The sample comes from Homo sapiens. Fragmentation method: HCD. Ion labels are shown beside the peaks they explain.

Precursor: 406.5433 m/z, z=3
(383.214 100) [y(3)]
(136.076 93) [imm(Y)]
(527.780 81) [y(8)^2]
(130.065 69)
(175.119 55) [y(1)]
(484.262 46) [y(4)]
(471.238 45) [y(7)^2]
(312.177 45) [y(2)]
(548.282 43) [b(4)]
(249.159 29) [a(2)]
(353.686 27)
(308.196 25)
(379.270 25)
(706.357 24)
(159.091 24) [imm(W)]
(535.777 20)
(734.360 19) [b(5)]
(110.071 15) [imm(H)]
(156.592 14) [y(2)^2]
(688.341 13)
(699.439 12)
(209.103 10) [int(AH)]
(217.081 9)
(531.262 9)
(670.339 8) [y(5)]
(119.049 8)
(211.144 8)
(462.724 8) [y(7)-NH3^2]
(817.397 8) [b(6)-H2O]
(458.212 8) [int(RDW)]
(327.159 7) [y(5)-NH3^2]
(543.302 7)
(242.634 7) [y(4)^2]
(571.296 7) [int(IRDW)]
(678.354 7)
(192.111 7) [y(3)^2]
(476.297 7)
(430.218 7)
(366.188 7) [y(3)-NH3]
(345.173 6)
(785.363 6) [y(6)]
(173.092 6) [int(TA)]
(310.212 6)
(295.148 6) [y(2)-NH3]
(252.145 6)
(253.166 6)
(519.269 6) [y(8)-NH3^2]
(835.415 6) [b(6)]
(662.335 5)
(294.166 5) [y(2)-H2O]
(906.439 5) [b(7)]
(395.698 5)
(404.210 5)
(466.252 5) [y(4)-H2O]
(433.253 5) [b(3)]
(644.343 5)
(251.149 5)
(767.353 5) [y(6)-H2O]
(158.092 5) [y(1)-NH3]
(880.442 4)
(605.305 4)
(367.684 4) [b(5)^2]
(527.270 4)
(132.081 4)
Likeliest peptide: YIRDWTAHR (confidence 99%)
Explained intensity: 69%; Bonds covered: 8 of 8; Observed mass: 1216.608 Da